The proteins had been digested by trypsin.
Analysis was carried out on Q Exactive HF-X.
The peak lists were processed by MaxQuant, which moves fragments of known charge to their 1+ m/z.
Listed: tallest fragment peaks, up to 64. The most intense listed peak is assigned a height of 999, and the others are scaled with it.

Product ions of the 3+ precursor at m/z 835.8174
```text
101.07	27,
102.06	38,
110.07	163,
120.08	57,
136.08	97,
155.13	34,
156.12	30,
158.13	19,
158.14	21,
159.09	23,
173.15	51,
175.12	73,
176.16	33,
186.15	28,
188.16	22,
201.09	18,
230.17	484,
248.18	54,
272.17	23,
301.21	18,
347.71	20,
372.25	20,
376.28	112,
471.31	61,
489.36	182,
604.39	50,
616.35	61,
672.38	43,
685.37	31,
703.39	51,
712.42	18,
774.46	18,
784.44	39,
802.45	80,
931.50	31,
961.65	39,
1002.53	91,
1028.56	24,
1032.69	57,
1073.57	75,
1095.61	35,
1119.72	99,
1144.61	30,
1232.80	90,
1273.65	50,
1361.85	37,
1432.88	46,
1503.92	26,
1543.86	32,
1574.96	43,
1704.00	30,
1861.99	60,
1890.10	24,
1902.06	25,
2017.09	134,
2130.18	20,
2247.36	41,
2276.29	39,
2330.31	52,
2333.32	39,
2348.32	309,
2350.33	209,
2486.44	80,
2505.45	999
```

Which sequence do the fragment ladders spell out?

Charge 3+ and m/z 835.8174 put the neutral mass of the precursor at 2504.430 Da.

Beginning at water plus a proton (19.018), read the y ions from the C-terminus:
y1 376.28: +357.26 = K(+229.16)
y2 489.36: +113.08 = L/I
y3 604.39: +115.03 = D
y4 961.65: +357.26 = K(+229.16)
y5 1032.69: +71.04 = A
y6 1119.72: +87.03 = S
y7 1232.80: +113.08 = L/I
y8 1361.85: +129.05 = E
y9 1432.88: +71.03 = A
y10 1503.92: +71.04 = A
y11 1574.96: +71.04 = A
y12 1704.00: +129.04 = E
y14 1890.10: +186.10 = maybe S + V; order not shown
y15 2247.36: +357.26 = K(+229.16)
Remainder from the last y ion to MH+: 258.08 = possibly E + E

Take a proton (1.007) as the start and read the b series from the N-terminus:
b ion 616.35: +615.34 = unidentified residues
b ion 703.39: +87.04 = S
b ion 802.45: +99.06 = V
b ion 931.50: +129.05 = E
b ion 1002.53: +71.03 = A
b ion 1073.57: +71.04 = A
b ion 1144.61: +71.04 = A
b ion 1273.65: +129.04 = E
b ion 1902.06: +628.41 = unidentified residues
b ion 2017.09: +115.03 = D
b ion 2130.18: +113.09 = L/I
From the last b ion up to MH+ less water: 357.25 = K(+229.16)

Result: <gap 258.08>K(tmt)SVEAAAELSAK(tmt)DLK(tmt), incomplete where a mass is shown. L is written for L/I.

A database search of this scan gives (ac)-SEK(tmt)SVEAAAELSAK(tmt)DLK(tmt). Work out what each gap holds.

(ac)-SE weighs 258.085, for the gap of 258.08.
Calculated mass 2504.431 Da; observed 2504.430 Da.

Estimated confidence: 0.99
Assigned peaks: 2505.45 prec | 230.17 tag ion | 489.36 y(2) | 2017.09 b(15) | 376.28 y(1) | 1119.72 y(6) | 1002.53 b(7) | 1232.80 y(7) | 802.45 b(5) | 1073.57 b(8) | 616.35 b(3) | 1032.69 y(5) | 703.39 b(4) | 1273.65 b(10) | 604.39 y(3) | 1432.88 y(9) | 1574.96 y(11) | 2247.36 y(15) | 961.65 y(4) | 784.44 b(5)-H2O | 102.06 a(1) | 1361.85 y(8) | 931.50 b(6) | 685.37 b(4)-H2O | 1144.61 b(9) | 1704.00 y(12) | 1503.92 y(10) | 1902.06 b(14) | 1890.10 y(14) | 2130.18 b(16) | 774.46 a(5)